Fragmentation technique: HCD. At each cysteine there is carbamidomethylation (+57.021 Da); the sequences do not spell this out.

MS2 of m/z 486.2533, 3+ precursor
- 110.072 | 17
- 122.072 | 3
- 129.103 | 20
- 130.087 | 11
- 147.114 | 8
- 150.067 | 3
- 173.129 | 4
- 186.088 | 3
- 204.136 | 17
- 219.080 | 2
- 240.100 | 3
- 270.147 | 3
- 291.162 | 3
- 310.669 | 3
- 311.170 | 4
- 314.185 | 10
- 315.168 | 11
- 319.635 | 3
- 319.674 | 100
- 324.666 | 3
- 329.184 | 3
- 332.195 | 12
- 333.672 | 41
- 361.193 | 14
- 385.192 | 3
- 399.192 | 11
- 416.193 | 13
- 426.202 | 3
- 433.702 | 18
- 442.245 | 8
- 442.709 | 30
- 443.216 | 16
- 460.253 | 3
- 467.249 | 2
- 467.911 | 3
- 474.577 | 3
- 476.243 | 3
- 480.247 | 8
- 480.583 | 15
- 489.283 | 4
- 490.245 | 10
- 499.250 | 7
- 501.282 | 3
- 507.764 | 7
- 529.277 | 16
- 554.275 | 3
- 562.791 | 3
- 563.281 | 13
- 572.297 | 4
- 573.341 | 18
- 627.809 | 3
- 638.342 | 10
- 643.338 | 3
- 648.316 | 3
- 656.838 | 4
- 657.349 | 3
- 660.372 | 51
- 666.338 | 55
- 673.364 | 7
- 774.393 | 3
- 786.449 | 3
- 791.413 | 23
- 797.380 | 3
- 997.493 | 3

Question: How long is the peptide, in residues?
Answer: It contains 13 residues.

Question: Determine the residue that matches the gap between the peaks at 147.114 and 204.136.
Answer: That is a gap of 57.022, so it matches glycine (G) (residue mass 57.021).

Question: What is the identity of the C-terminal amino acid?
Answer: It is lysine (K).

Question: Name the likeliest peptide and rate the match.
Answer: GSDRLHMSLQQGK
Match confidence: 99%

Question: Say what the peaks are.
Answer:
y1 147.114
y2 204.136
y3 332.195
y4 460.253
y5 573.341
y6 660.372
y7 791.413
y12^3 467.249
b4 416.193
b5 529.277
b6 666.338
b6^2 333.672
b7 797.380
b7^2 399.192
b8^2 442.709
b9 997.493
b9^2 499.250
b10^2 563.281
y1-18 129.103
y1-17 130.087
y3-18 314.185
y3-17 315.168
y4-18 442.245
y6-17 643.338
y7-17 774.393
b6-18^2 324.666
b8-18^2 433.702
b9-18^2 490.245
b10-18^2 554.275
a5 501.282
a6 638.342
precursor-18^3 480.247
precursor-17^3 480.583
int. QG 186.088
int. MS 219.080
int. SLQ 329.184
H immonium 110.072